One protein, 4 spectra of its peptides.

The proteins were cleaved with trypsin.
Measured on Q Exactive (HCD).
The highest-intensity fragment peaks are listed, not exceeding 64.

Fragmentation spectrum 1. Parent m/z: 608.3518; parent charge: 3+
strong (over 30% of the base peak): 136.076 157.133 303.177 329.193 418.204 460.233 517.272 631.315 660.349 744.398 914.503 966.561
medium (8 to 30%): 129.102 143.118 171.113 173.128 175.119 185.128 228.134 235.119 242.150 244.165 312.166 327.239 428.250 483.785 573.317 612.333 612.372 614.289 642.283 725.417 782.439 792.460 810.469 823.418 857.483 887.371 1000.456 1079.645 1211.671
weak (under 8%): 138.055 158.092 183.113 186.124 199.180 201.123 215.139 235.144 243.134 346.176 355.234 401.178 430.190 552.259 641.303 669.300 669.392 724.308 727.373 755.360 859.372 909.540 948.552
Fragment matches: {"y1 +R": 175.119, "y3 +GA": 303.177, "y4 +D": 418.204, "y5 +V": 517.272, "y6 +N": 631.315, "y7 +L": 744.398, "y8 +I": 857.483, "y9 +G": 914.503, "y12 +PTV": 1211.671, "b2 +AL": 185.128, "b3 +G": 242.150, "b4 +I": 355.234, "b6 +KE": 612.372, "b8 +PT": 810.469, "b9 +V": 909.540, "b10 +G": 966.561, "b10²⁺": 483.785, "b11 +I": 1079.645, "y1-NH3": 158.092, "y4-NH3": 401.178, "y6-NH3": 614.289, "y7-NH3": 727.373, "y15-H2O²⁺": 782.439, "b8-H2O": 792.460, "b10-H2O": 948.552, "a2": 157.133, "a4": 327.239, "internal-LG-CO": 143.118, "internal-LG": 171.113, "internal-TV-CO": 173.128, "internal-TV-H2O": 183.113, "internal-TV": 201.123, "internal-LN": 228.134, "internal-GIKE": 428.250}
Candidates:
1. ALGIKEPTVGILNVDGAR (99%)

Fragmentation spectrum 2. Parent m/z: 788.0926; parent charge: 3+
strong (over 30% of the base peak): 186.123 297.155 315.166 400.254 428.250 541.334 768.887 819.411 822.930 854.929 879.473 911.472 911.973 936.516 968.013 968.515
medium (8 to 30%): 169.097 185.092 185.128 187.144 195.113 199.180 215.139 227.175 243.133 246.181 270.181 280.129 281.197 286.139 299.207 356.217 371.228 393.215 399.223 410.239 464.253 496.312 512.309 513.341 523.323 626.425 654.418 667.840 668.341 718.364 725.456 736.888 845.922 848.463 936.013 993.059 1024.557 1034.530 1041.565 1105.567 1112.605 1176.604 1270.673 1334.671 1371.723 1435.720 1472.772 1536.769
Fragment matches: {"y2 +VK": 246.181, "y3 +M(+15.99)": 393.215, "y4 +A": 464.253, "y5²⁺ +E": 297.155, "y7 +RV": 848.463, "y9 +AD": 1034.530, "y10 +A": 1105.567, "y11 +A": 1176.604, "y13 +GT": 1334.671, "y13²⁺": 667.840, "y14 +T": 1435.720, "y14²⁺": 718.364, "y15 +T": 1536.769, "y15²⁺": 768.887, "y16²⁺ +T": 819.411, "y17²⁺ +A": 854.929, "y18²⁺ +L": 911.472, "y19²⁺ +L": 968.013, "y20²⁺ +I": 1024.557, "b2 +GK": 186.123, "b3 +E": 315.166, "b4 +I": 428.250, "b5 +L": 541.334, "b6 +L": 654.418, "b7 +A": 725.456, "y10-CH4SO": 1041.565, "y11-CH4SO": 1112.605, "y13-CH4SO": 1270.673, "y14-CH4SO": 1371.723, "y15-CH4SO": 1472.772, "y15-CH4SO²⁺": 736.888, "y17-CH4SO²⁺": 822.930, "y17-H2O²⁺": 845.922, "y18-CH4SO²⁺": 879.473, "y19-CH4SO²⁺": 936.013, "b2-NH3": 169.097, "b4-H2O": 410.239, "b5-H2O": 523.323, "a4": 400.254, "a5": 513.341, "a6": 626.425, "internal-LA": 185.128, "internal-IL-CO": 199.180, "internal-EI-CO": 215.139, "internal-IL": 227.175, "internal-EI": 243.133, "internal-EIL": 356.217, "internal-KEI": 371.228, "y13²⁺ M+1": 668.341, "y18²⁺ M+1": 911.973, "y19-CH4SO²⁺ M+1": 936.516, "y19²⁺ M+1": 968.515}
Candidates:
1. GKEILLATTTGTAAADRVEAM(+15.99)VK (99%)

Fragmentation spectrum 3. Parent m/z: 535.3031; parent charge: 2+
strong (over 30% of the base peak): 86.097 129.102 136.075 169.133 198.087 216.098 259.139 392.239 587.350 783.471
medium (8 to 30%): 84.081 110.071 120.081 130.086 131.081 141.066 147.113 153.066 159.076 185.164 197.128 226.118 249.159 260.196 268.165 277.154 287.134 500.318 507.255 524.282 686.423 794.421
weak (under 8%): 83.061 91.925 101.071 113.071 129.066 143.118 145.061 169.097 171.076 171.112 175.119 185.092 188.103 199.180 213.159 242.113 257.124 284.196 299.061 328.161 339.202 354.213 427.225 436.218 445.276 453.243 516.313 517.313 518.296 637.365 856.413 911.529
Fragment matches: {"y1 +K": 147.113, "y2 +I": 260.196, "y4 +NA": 445.276, "y5 +A": 516.313, "y6 +A": 587.350, "y7 +V": 686.423, "y8 +P": 783.471, "y8²⁺": 392.239, "y10 +GA": 911.529, "b2 +AS": 159.076, "b3 +G": 216.098, "b4 +A": 287.134, "y1-H2O": 129.102, "y1-NH3": 130.086, "b2-H2O": 141.066, "b3-H2O": 198.087, "a2": 131.081, "a3": 188.103, "a4": 259.139, "internal-GA-CO": 101.071, "internal-GA": 129.066, "internal-VA-CO": 143.118, "internal-SG": 145.061, "internal-AP": 169.097, "internal-PV-CO": 169.133, "internal-VA": 171.112, "internal-PV": 197.128, "internal-GAP": 226.118, "internal-AAN": 257.124, "internal-APV": 268.165, "internal-AANA": 328.161, "internal-APVA": 339.202, "internal-PVAAN": 453.243, "internal-PVAANA": 524.282, "immonium K-NH3": 84.081, "immonium L/I": 86.097}
Candidates:
1. ASGAPVAANAIK (99%)

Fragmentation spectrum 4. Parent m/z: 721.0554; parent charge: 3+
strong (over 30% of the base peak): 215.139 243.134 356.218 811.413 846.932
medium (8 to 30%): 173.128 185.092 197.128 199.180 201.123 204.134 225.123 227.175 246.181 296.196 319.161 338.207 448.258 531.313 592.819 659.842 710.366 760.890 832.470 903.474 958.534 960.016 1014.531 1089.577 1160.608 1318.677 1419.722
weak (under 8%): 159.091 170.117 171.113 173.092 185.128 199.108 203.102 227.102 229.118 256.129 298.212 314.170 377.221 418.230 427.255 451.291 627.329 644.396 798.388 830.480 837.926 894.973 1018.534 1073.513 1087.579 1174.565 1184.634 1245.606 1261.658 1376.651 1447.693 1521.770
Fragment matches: {"y2 +VK": 246.181, "y3 +M": 377.221, "y4 +A": 448.258, "y7 +RVE": 832.470, "y9 +AD": 1018.534, "y10 +A": 1089.577, "y11 +A": 1160.608, "y12 +T": 1261.658, "y13 +G": 1318.677, "y13²⁺": 659.842, "y14 +T": 1419.722, "y14²⁺": 710.366, "y15²⁺ +T": 760.890, "y16²⁺ +T": 811.413, "y17²⁺ +A": 846.932, "y18²⁺ +L": 903.474, "y19²⁺ +L": 960.016, "b2 +EI": 243.134, "b3 +L": 356.218, "y17-H2O²⁺": 837.926, "b2-H2O": 225.123, "b3-H2O": 338.207, "b4-H2O": 451.291, "a2": 215.139, "internal-AT": 173.092, "internal-TT-H2O": 185.092, "internal-LA": 185.128, "internal-IL-CO": 199.180, "internal-VE-CO": 201.123, "internal-TT": 203.102, "internal-IL": 227.175, "internal-VE": 229.118, "internal-LLA": 298.212}
Candidates:
1. EILLATTTGTAAADRVEAMVK (99%)

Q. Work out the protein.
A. Fatty acid/phospholipid synthesis protein PlsX (plsX1, B5Y749, Coprothermobacter proteolyticus).

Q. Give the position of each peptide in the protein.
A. GKEILLATTTGTAAADRVEAMVK (119-141), EILLATTTGTAAADRVEAMVK (121-141), ALGIKEPTVGILNVDGAR (152-169), ASGAPVAANAIK (260-271).

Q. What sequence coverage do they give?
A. The covered part amounts to 53 of 379 residues (14%).